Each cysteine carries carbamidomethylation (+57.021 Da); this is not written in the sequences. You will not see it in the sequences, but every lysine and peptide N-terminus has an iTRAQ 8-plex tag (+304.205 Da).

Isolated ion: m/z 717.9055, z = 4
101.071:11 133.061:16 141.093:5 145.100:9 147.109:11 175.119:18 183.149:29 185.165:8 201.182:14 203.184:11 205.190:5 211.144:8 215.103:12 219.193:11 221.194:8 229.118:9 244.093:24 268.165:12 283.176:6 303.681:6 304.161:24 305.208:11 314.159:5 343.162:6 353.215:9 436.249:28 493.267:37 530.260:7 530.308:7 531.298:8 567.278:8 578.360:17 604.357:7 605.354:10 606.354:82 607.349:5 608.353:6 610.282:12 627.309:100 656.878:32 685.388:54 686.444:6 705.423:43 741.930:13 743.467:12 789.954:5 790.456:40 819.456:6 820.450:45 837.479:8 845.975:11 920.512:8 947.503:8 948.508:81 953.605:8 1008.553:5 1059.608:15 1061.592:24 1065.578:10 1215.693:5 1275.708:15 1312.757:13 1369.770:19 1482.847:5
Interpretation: MGLVDQLVEPLGPGVKPPEER (firm)
PTMs: only the fixed ones; Monoisotopic mass: 2867.6040 Da; Precursor error: -3.9 ppm; Matched intensity: 78%; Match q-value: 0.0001; Neutral mass: 2867.593 Da
Peak annotations: 627.309: y5 | 606.354: b3 | 948.508: b6 | 685.388: y10 2+ | 820.450: b5 | 705.423: b4 | 790.456: y12 2+ | 493.267: b2 | 656.878: y9 2+ | 183.149: internal PL-CO | 436.249: b1 | 244.093: internal DQ | 304.161: y2 | 1061.592: b7 | 1369.770: y10 | 175.119: y1 | 578.360: a3 | 1059.608: y6 | 741.930: y11 2+ | 1312.757: y9 | 610.282: y5-NH3 | 215.103: internal VD | 268.165: internal PLG | 845.975: y13-H2O 2+ | 101.071: immonium Q | 229.118: internal VE | 211.144: internal PL | 920.512: a6 | 530.308: y6 2+ | 530.260: y4 | 343.162: internal VDQ | 608.353: y8 2+ | 686.444: internal PGVK | 1215.693: y8 | 314.159: y5 2+ | 1482.847: y11

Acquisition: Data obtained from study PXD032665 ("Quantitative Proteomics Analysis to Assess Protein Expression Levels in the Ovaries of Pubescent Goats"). The analysed material came from Capra hircus. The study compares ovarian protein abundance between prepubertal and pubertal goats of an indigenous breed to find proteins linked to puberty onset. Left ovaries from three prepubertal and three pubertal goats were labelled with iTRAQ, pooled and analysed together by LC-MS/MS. Conditions of this sample: strain: Anhui white goat; material: ovary; itraq mix: prepubertal and pubertal ovaries. Proteolysis was carried out with trypsin. Acquisition was done on Q Exactive HF.